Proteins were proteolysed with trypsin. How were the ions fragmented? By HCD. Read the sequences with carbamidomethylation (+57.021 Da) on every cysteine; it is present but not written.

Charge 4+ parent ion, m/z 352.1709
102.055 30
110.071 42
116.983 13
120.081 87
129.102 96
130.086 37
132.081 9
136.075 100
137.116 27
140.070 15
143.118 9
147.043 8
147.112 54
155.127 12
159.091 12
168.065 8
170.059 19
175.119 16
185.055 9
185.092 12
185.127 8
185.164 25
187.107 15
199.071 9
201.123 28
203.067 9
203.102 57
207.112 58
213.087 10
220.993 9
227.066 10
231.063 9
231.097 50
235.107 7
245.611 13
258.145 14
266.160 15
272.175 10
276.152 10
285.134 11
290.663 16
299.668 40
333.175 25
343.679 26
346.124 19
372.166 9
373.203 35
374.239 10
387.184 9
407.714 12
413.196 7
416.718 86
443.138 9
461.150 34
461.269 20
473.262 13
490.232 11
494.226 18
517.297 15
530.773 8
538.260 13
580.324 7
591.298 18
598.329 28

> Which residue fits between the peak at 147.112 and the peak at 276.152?
Gap: 129.040 | Match: glutamate (E) | Residue mass: 129.043

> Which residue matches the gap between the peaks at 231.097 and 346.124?
The gap equals 115.027 and corresponds to aspartate (D), which has a residue mass of 115.027.

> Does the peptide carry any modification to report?
Modifications to report: none.

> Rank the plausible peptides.
#1 TEDDLSFHKGEK - 99%

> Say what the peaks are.
102.055 -> E immonium | 110.071 -> H immonium | 120.081 -> F immonium | 129.102 -> y1-H2O+ | 130.086 -> y1-NH3+ | 147.112 -> y1+ | 201.123 -> internal-LS | 203.102 -> a2+ | 207.112 -> internal-SF-CO | 213.087 -> b2-H2O+ | 231.097 -> b2+ | 235.107 -> internal-SF | 258.145 -> y2-H2O+ | 266.160 -> internal-HK | 276.152 -> y2+ | 285.134 -> internal-FH | 290.663 -> y5-H2O++ | 299.668 -> y5++ | 333.175 -> y3+ | 346.124 -> b3+ | 372.166 -> internal-SFH | 373.203 -> y6++ | 407.714 -> y7-H2O++ | 416.718 -> y7++ | 443.138 -> b4-H2O+ | 461.150 -> b4+ | 461.269 -> y4+ | 473.262 -> y8++ | 530.773 -> y9++ | 580.324 -> y5-H2O+ | 598.329 -> y5+

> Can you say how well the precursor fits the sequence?
By calculation the m/z is 352.1703, which means an error of +1.7 ppm.

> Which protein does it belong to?
Tyrosine-protein kinase Fyn (FYN, P06241), residues 97 to 108.

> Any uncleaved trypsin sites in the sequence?
The count is 1, after K9.